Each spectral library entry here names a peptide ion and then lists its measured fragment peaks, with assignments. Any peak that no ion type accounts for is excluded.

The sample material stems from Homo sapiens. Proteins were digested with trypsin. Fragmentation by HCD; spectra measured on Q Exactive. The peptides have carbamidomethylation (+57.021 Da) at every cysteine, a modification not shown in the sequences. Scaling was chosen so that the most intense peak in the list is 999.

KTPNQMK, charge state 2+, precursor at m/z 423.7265
[104.053, 27] immonium M
[129.102, 999] y1-18
[130.086, 67] y1-17
[147.113, 90] y1
[212.138, 49] b2-18
[213.122, 26] b2-17
[230.150, 111] b2
[278.152, 31] y2
[309.156, 48] y5^2
[340.161, 195] internal PNQ
[388.201, 32] y3-18
[389.185, 50] y3-17
[406.210, 76] y3
[414.720, 156] p-18^2
[415.214, 97] p-17^2
[441.210, 30] internal TPNQ
[471.201, 72] internal PNQM
[503.225, 24] y4-17
[520.255, 84] y4
[600.283, 53] y5-17
[617.307, 712] y5
[700.351, 44] b6
[718.355, 177] y6
Match confidence: fairly high

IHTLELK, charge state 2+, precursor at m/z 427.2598
[102.055, 61] immonium E
[110.072, 999] immonium H
[129.102, 828] y1-18
[130.086, 520] y1-17
[147.113, 709] y1
[187.144, 239] internal TL-28
[197.129, 70] internal TL-18
[215.139, 371] internal TL
[223.156, 244] a2
[239.114, 231] internal HT
[242.185, 69] y2-18
[243.133, 102] internal LE
[251.150, 866] b2
[260.197, 787] y2
[334.188, 103] b3-18
[344.181, 354] internal TLE
[352.198, 212] b3
[361.712, 476] y6-18^2
[370.718, 564] y6^2
[371.225, 326] y3-18
[389.238, 154] y3
[481.240, 407] internal HTLE
[502.325, 165] y4
[566.327, 89] a5
[576.315, 271] b5-18
[594.324, 307] b5
[603.371, 677] y5
[722.417, 114] y6-18
[740.431, 192] y6
Match confidence: high

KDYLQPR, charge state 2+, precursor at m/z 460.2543
[101.107, 128] a1
[136.075, 56] immonium Y
[175.118, 88] y1
[226.117, 104] b2-18
[227.101, 141] b2-17
[244.128, 107] b2
[251.102, 23] internal DY-28
[255.144, 206] y2-17
[272.171, 185] y2
[279.096, 63] internal DY
[382.217, 41] y3-18
[383.202, 41] y3-17
[390.165, 39] b3-17
[392.179, 48] internal DYL
[400.230, 131] y3
[407.190, 31] b3
[513.313, 260] y4
[676.375, 701] y5
[791.401, 999] y6
Match confidence: high

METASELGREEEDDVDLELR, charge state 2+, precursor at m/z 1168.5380
[175.120, 494] y1
[288.203, 590] y2
[530.330, 999] y4
[744.425, 492] y6
[844.410, 195] y14^2
[859.451, 442] y7
[956.482, 94] y8-18
[974.477, 116] y8
[975.464, 101] b9
[1038.489, 225] y18^2
[1103.528, 115] y9
[1159.529, 232] p-18^2
[1160.020, 369] p-17^2
[1233.555, 116] b11
[1362.594, 108] b12
[1477.617, 266] b13
[1592.640, 332] b14
[1806.754, 386] b16
[2048.861, 102] b18
[2049.851, 147] b18 13C
Match confidence: fairly high